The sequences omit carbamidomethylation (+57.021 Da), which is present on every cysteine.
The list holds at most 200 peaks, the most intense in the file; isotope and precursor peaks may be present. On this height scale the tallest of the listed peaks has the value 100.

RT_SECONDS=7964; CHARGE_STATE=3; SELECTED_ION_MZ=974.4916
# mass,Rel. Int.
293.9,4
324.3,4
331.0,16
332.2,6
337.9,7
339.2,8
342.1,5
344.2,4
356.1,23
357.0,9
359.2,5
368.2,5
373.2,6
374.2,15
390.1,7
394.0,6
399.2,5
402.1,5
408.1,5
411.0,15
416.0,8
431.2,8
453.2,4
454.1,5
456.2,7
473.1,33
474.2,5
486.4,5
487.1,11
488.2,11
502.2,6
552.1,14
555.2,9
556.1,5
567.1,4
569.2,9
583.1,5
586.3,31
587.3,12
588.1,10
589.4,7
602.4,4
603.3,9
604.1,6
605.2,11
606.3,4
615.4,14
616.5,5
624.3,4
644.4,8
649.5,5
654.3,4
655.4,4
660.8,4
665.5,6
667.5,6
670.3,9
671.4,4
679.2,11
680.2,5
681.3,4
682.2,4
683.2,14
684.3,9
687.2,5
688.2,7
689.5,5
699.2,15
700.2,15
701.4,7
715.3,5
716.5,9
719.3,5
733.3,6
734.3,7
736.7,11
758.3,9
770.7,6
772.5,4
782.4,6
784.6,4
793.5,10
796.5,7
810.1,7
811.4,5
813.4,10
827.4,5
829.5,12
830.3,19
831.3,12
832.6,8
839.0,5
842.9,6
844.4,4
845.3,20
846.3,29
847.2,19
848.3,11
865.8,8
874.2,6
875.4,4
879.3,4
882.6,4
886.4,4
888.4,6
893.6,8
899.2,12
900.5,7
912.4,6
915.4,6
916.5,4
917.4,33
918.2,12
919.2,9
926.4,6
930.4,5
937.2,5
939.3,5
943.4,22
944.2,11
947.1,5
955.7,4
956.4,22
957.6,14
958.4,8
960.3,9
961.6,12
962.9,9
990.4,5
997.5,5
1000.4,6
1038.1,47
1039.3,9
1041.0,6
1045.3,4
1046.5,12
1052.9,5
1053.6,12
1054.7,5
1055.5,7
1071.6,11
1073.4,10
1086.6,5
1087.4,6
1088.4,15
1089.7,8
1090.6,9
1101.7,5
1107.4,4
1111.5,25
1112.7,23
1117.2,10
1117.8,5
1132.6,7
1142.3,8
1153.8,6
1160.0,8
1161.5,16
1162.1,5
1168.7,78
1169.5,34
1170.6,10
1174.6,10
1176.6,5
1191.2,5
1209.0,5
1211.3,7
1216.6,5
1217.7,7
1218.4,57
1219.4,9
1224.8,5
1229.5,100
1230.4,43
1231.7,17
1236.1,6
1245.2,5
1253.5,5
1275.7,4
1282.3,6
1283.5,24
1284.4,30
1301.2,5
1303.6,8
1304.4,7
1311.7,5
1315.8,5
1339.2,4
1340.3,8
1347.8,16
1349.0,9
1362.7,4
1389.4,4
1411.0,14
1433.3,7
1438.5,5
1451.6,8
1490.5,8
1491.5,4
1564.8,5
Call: LNQMVNFLQSQFNKPSAEEQDAAALK
Estimated confidence: confident
Calculated mass: 2920.4389 Da; Error: +4.8 ppm; Explained intensity: 40%; Backbone bonds with an ion: 17 of 25; Precursor neutral mass: 2920.453 Da; Residues whose order the peaks leave open: L1-N2, S10-Q11, P15-S16, A17-E18, E19-D21, A24-K26
Ions assigned:
331.0,y3
402.1,y4
473.1,y5
845.3,y8
1045.3,y10
1229.5,y12
615.4,y12^2
679.2,y13^2
736.7,y14^2
917.4,y17^2
1038.1,y19^2
1111.5,y20^2
1168.7,y21^2
1218.4,y22^2
1283.5,y23^2
1347.8,y24^2
356.1,b3
487.1,b4
586.3,b5
960.3,b8
1088.4,b9
1303.6,b11
1564.8,b13
699.2,y7-NH3
956.4,y9-H2O
569.2,b5-NH3
683.2,b6-NH3
830.3,b7-NH3
943.4,b8-NH3
474.2,y5+i
587.3,b5+i
831.3,b7-NH3+i
944.2,b8-NH3+i
957.6,y9-H2O+i
1230.4,y12+i
1304.4,b11+i

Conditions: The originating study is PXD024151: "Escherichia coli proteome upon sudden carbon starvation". The origin of the sample is Escherichia coli. Conditions of this sample: material: cells. The peptides result from digestion with trypsin. Tandem mass spectra were obtained on LTQ Orbitrap Elite by means of CID fragmentation. Expect fragment mass errors of up to 0.5 m/z.